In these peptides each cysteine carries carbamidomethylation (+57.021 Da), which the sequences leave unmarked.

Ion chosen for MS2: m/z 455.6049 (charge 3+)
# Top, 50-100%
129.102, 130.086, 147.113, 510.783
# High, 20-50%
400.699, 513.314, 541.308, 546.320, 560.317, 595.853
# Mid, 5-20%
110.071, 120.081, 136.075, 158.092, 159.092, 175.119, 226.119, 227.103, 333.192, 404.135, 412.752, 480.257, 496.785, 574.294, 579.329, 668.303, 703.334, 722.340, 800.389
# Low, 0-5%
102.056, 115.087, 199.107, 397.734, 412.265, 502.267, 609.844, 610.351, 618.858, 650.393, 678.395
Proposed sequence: RVGVEPRPEVVK
Reliability: confident
Close rivals: nothing close
Modifications: none | Elemental formula: C60H105N19O17 | Monoisotopic mass: 1363.7936 Da | Precursor mass error: -0.5 ppm | Matched intensity: 67% | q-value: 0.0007 | Observed mass: 1363.793 Da | Order taken from the database: R1-V4, P6-R7, P8-E9
Marked peaks: {"y1+": 147.113, "y7++": 412.752, "b4+": 412.265, "b5+": 541.308, "b7++": 397.734, "b9++": 510.783, "b10++": 560.317, "b11++": 609.844, "y1-H2O+": 129.102, "y1-NH3+": 130.086, "y11-H2O++": 595.853, "b2-NH3++": 120.081, "b9-NH3++": 502.267, "a5+": 513.314, "int(EP-CO)": 199.107, "int(EP)": 227.103, "int(EPRP)": 480.257, "int(PRPEVV)": 678.395, "imm E": 102.056}

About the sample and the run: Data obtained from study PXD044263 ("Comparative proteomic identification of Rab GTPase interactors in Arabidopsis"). Material from Arabidopsis thaliana was analysed. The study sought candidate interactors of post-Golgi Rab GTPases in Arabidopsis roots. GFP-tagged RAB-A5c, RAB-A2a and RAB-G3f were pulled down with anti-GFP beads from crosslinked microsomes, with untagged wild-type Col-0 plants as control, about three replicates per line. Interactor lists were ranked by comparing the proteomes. The sample: strain: Col-0; material: roots; treatment: naphthyl acetic acid; dose: 5 µM; time: 3 days after treatment (17 days growth); medium: 0.3x Murashige and Skoog, 1% sucrose, liquid; extract: anti-GFP co-immunoprecipitation of crosslinked microsomes. The proteins were cleaved with trypsin. Data acquired on Q Exactive.